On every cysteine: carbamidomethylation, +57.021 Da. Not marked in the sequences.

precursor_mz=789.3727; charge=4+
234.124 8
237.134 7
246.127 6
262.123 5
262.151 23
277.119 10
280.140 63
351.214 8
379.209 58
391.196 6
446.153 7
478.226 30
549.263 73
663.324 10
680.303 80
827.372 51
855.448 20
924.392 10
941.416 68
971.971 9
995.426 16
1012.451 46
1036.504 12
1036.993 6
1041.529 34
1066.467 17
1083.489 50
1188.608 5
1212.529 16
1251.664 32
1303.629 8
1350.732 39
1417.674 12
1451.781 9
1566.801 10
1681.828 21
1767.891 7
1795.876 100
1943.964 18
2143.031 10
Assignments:
y(2) +SR	262.151
y(3) +E	391.196
y(4) +S	478.226
y(5) +A	549.263
y(6) +M	680.303
y(7) +F	827.372
y(8) +N	941.416
y(9) +A	1012.451
y(10) +A	1083.489
y(11) +E	1212.529
b(3) +AAH	280.140
b(4) +V	379.209
b(8)	855.448
b(9) +W	1041.529
b(11) +PI	1251.664
b(12) +V	1350.732
b(13) +T	1451.781
b(14) +D	1566.801
b(15) +D	1681.828
b(16) +N	1795.876
b(17)++ +F	971.971
b(18)++ +E	1036.504
b(19) +A	2143.031
y(8)-NH3	924.392
y(9)-NH3	995.426
y(10)-NH3	1066.467
a(4)	351.214
a(16)	1767.891
internal HV	237.134
internal FE	277.119
internal TDDN	446.153
internal PIEHW	663.324
Plausible peptides:
1) AAHVPIEHWPIVTDDNFEAANFMASESR, probability 99%
Chemical formula: C140H204N38O44S
Calculated mass: 3153.4614 Da
Error: +0.1 ppm
Matched intensity: 93%
Species: Nitrososphaera viennensis
Observed mass: 3153.462 Da

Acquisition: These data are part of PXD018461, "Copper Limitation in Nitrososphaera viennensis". Biological source: Nitrososphaera viennensis EN76. Experimental condition: strain: EN76; material: cells; treatment: copper limitation (TETA chelator); time: 13 days; extract: TRIzol protein extract. Peptides were generated by digestion with trypsin. Measured on Q Exactive Plus. These are deconvoluted peaks, so an ion of higher charge, the precursor included, can appear at its 1+ m/z.